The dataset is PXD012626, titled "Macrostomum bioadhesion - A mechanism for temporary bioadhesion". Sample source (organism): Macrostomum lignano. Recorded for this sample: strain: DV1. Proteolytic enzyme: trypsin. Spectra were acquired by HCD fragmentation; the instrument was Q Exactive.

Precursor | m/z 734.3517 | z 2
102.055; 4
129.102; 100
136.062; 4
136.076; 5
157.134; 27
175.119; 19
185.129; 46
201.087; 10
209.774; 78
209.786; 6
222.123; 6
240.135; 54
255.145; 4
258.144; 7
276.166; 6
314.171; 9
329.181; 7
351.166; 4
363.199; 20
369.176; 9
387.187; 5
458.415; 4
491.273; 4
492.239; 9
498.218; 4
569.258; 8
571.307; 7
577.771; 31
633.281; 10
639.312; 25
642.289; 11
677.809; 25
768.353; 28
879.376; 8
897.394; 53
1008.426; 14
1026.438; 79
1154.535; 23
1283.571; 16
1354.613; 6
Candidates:
* LAEKEEEFESTR	0.50
* IAEKEEEFESTR	0.50
Explained peaks (first sequence): {"y1 +R": 175.119, "y2 +T": 276.166, "y3 +S": 363.199, "y4 +E": 492.239, "y5 +F": 639.312, "y6 +E": 768.353, "y7 +E": 897.394, "y8 +E": 1026.438, "y9 +K": 1154.535, "y9^2+": 577.771, "y10 +E": 1283.571, "y10^2+": 642.289, "y11 +A": 1354.613, "y11^2+": 677.809, "b2 +LA": 185.129, "b3 +E": 314.171, "b5 +KE": 571.307, "y7-H2O": 879.376, "y8-H2O": 1008.426, "y9-NH3^2+": 569.258, "y10-H2O^2+": 633.281, "a2": 157.134, "internal AE": 201.087, "internal EK-H2O": 240.135, "internal EK": 258.144, "internal AEK": 329.181, "internal EKE-H2O": 369.176, "internal EKE": 387.187, "E immonium": 102.055}